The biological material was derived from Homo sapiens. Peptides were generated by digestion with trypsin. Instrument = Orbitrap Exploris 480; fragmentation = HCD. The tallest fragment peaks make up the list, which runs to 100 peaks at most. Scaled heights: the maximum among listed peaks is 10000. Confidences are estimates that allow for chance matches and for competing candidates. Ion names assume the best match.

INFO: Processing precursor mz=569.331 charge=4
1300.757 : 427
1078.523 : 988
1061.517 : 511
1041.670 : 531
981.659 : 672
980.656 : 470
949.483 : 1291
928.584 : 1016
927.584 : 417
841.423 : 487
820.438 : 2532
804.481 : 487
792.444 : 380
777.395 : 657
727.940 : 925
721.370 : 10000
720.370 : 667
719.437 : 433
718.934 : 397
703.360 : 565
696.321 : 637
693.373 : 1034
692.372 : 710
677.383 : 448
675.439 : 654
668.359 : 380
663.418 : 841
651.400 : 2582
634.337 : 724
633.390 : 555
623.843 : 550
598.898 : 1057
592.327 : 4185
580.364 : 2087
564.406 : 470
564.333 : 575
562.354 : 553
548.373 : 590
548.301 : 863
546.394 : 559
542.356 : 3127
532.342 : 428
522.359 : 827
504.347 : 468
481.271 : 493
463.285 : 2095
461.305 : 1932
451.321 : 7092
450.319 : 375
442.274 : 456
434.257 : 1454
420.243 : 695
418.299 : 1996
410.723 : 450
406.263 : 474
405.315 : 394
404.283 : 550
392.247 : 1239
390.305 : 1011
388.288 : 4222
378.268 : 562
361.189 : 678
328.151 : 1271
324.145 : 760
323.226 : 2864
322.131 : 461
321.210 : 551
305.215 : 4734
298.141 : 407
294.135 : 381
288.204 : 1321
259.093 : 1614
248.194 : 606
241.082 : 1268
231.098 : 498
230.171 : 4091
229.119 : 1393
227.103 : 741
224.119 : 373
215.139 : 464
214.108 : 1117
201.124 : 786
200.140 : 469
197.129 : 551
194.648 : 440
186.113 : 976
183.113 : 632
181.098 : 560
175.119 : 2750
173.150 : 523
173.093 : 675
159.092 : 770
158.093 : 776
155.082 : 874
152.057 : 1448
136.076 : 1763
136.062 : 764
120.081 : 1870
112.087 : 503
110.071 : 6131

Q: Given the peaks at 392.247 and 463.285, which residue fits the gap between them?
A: Difference 71.038, in line with alanine (A) (residue mass 71.037).

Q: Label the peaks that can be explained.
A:
451.321 → y1 +K[+304.2071]
580.364 → y2 +E
651.400 → y3 +A
542.356 → y4++ +K[+304.2071]
598.898 → y5++ +I
663.418 → y6++ +E
727.940 → y7++ +E
392.247 → b1 +[+304.2071]-S
463.285 → b2 +A
592.327 → b3 +E
721.370 → b4 +E
820.438 → b5 +V
949.483 → b6 +E
1078.523 → b7 +E
562.354 → y2-H2O
633.390 → y3-H2O
718.934 → y7-H2O++
703.360 → b4-H2O
564.333 → a3
693.373 → a4
792.444 → a5
675.439 → int EIK[+304.2071]
804.481 → int EEIK[+304.2071]
305.215 → intact tag
719.437 → y7-H2O++ iso1

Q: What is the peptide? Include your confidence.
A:
1. [+304.2071]-SAEEVEEIK[+304.2071]AEK[+304.2071] (near certain)

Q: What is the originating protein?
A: Peptidyl-prolyl cis-trans isomerase-like 4 (PPIL4, Q8WUA2), residues 204 to 215.

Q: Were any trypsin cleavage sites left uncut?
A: 1 in total, after K9.